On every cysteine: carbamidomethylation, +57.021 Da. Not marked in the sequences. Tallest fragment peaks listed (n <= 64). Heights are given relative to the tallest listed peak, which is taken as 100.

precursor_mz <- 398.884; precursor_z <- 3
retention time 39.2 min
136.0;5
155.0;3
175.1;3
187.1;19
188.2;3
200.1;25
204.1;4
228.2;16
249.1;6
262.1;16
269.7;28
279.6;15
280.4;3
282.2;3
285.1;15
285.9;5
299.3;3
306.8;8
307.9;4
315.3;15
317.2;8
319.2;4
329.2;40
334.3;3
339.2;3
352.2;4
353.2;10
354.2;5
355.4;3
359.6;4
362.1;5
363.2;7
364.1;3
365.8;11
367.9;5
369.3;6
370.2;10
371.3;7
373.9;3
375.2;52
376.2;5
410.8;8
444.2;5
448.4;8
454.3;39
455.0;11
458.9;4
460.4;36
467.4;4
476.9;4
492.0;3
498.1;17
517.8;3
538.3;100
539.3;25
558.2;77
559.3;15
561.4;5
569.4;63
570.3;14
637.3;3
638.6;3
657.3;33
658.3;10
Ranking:
1) RTWNVYISR: high
Chemical formula: C54H83N17O14; Backbone bonds with an ion: 6 of 8; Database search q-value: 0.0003; Observed mass: 1193.630 Da; Residues the ladder does not order: R1-W3
Labelled peaks: 175.1 is y1, 262.1 is y2, 375.2 is y3, 538.3 is y4, 269.7 is y4^2, 637.3 is y5, 319.2 is y5^2, 444.2 is b3, 558.2 is b4, 279.6 is b4^2, 657.3 is b5, 329.2 is b5^2, 460.4 is y7-H2O^2, 136.0 is Imm-Y, 539.3 is y4 M+1, 559.3 is b4 M+1, 658.3 is b5 M+1

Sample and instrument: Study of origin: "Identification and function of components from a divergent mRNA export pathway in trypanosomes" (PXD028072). The sample was taken from Trypanosoma cruzi Dm28c. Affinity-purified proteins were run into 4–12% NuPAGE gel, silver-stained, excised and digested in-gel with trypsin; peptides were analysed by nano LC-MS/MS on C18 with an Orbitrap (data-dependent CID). Sample conditions: strain: Dm28c; treatment: pull-down bait TcSub2. Proteins were subjected to digestion with trypsin. MS instrument: LTQ Orbitrap XL ETD. Fragments were measured at unit resolution, so match them within 0.5 m/z.